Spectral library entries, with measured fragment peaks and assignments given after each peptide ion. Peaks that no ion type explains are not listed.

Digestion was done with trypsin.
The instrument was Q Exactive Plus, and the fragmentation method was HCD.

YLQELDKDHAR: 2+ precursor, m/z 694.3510
101.0715 73 imm. Q
102.0557 13 imm. E
110.0718 34 imm. H
112.0872 11 imm. R-NH3
136.0760 100 imm. Y
158.0928 17 y1-NH3
175.1194 71 y1
249.1604 51 a2
277.1549 13 b2
383.2184 46 y3
405.2120 13 b3
498.2409 11 y4
626.3358 19 y5
741.3634 10 y6
854.4449 13 y7
983.4879 17 y8
1094.5183 10 y9-NH3
1111.5437 11 y9
Conf.: firm, 99%

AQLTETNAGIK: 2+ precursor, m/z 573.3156
101.0717 29 imm. Q
102.0555 11 imm. E
129.1027 100 y1-H2O
130.0867 19 y1-NH3
147.1128 37 y1
183.0770 48 b2-NH3
200.1034 97 b2
242.1505 10 int(AGI)
260.1973 7 y2
313.1877 10 b3
317.2193 12 y3
388.2545 8 y4
603.3481 11 y6
732.3862 11 y7
833.4382 21 y8
946.5247 22 y9
Conf.: firm, 99%

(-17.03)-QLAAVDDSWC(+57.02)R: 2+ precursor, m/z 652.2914
101.0714 12 imm. Q
158.0932 12 y1-NH3
159.0923 12 imm. W
175.1192 60 y1
197.1285 12 a2
207.1132 20 b2-H2O
268.1658 29 a3
296.1608 100 b3
318.1232 23 y2-NH3
339.2023 25 a4
367.1981 60 b4
608.2604 51 y4
723.2878 27 y5
821.2945 13 y6-NH3
838.3149 82 y6
937.3774 29 y7
Conf.: firm, 99%